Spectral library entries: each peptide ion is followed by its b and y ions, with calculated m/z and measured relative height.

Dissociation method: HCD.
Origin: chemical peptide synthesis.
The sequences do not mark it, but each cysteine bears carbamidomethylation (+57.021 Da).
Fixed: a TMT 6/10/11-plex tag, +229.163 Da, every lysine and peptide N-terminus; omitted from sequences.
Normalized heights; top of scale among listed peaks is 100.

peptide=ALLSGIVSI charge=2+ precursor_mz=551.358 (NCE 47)
* "132.102","27" y1
* "219.134","38" y2
* "301.207","49" b1
* "414.291","74" b2
* "527.375","36" b3
* "614.407","49" b4
* "671.429","100" b5
* "784.513","11" b6

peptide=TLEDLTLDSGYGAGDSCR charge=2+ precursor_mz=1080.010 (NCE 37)
* "175.119","21" y1
* "331.218","48" b1
* "335.150","5" y2
* "422.182","87" y3
* "444.302","23" b2
* "573.345","30" b3
* "688.371","100" b4
* "722.289","8" y7
* "801.456","22" b5
* "902.503","12" b6
* "942.373","13" y9
* "1015.587","5" b7
* "1029.405","73" y10
* "1130.614","25" b8
* "1144.432","8" y11
* "1257.516","9" y12
* "1358.564","5" y13
* "1471.648","12" y14

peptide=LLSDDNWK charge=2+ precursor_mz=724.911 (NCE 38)
* "343.254","100" b1
* "376.276","65" y1
* "456.338","44" b2
* "543.370","13" b3
* "562.355","27" y2
* "658.397","38" b4
* "676.398","54" y3
* "773.424","52" b5
* "791.425","25" y4
* "887.467","23" b6
* "906.452","9" y5
* "993.484","23" y6
* "1073.547","8" b7
* "1106.568","21" y7

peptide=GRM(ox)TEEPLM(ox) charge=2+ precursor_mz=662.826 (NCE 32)
* "166.053","70" y1
* "279.137","20" y2
* "287.192","4" b1
* "346.192","1" b4++
* "376.190","93" y3
* "410.713","16" b5++
* "443.293","6" b2
* "475.234","84" b6++
* "505.233","6" y4
* "523.761","60" b7++
* "580.303","100" b8++
* "590.328","12" b3
* "691.376","1" b4
* "820.418","8" b5
* "949.461","35" b6
* "1159.598","13" b8

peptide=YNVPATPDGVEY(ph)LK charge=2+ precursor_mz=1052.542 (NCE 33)
* "376.276","37" y1
* "393.234","20" b1
* "489.360","10" y2
* "507.276","57" b2
* "606.345","100" b3
* "703.398","3" b4
* "732.389","13" y3
* "749.873","5" y11++
* "774.435","13" b5
* "861.432","5" y4
* "875.482","30" b6
* "972.535","3" b7
* "1017.522","51" y6
* "1087.562","26" b8
* "1132.549","3" y7
* "1144.584","3" b9
* "1229.602","32" y8
* "1243.652","4" b10
* "1330.649","5" y9
* "1498.739","42" y11